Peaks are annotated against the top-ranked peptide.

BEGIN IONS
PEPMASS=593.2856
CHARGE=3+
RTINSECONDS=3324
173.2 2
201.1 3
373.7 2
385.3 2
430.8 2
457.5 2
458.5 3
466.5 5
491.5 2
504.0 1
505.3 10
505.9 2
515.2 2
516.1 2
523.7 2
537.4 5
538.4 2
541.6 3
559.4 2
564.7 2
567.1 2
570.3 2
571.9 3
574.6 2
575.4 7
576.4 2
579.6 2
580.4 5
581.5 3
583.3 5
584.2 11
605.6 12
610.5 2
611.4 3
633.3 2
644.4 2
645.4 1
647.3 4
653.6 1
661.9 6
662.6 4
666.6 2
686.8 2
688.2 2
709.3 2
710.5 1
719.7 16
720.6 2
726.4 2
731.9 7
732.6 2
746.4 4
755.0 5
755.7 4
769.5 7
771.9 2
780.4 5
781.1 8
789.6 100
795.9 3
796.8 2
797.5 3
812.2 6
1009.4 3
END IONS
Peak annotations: 611.4 y5 | 797.5 y6 | 1009.4 y8 | 505.3 y8++ | 731.9 y12++ | 789.6 y13++ | 769.5 b7 | 584.2 b10++ | 173.2 a2
Top hit: SLDSRPLPDWYDDAK, very high, 99%
Chemical formula: C79H116N20O27 | Precursor error: +1.7 ppm | Bonds covered: 5 of 14 | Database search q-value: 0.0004 | Order taken from the database: S1-L2, S4-L7, P8-D9, Y11-K15

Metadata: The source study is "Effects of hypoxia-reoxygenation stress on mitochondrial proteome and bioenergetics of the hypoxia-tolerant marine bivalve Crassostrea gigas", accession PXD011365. The biological material was derived from Magallana gigas. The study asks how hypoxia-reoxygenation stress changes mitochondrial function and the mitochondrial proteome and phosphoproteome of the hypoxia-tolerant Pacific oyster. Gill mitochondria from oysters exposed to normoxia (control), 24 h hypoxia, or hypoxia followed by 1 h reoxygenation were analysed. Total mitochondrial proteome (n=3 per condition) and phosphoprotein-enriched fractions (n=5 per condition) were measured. Sample details: material: gill mitochondria. The peptides come from proteins digested with trypsin. Spectra were acquired by CID fragmentation. Low-resolution MS/MS; allow 0.5 m/z on fragment masses.